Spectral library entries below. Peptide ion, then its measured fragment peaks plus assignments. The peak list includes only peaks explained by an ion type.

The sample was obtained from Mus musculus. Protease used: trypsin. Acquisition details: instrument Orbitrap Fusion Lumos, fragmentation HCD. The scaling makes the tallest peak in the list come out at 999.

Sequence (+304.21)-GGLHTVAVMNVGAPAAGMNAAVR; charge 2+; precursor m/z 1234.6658
669.400 <999> (b4)
532.343 <680> (b3)
957.497 <678> (y10)
940.557 <598> (b7)
770.447 <570> (b5)
869.514 <547> (b6)
504.348 <500> (a3)
1085.551 <484> (y12)
175.119 <423> (y1)
419.258 <387> (b2)
641.408 <373> (a4)
1429.699 <284> (y15)
1226.159 <246> (precursor-NH3++)
1039.624 <243> (b8)
851.508 <243> (b6-H2O)
1299.670 <241> (y14 isotope)
1599.814 <231> (y17)
1185.625 <226> (y13 isotope)
1528.782 <210> (y16)
752.438 <196> (b5-H2O)
1184.622 <195> (y13)
1298.662 <183> (y14)
718.367 <160> (y7)
530.307 <134> (y5)
362.236 <121> (b1)
110.071 <92> (H immonium)
Confidence: 99%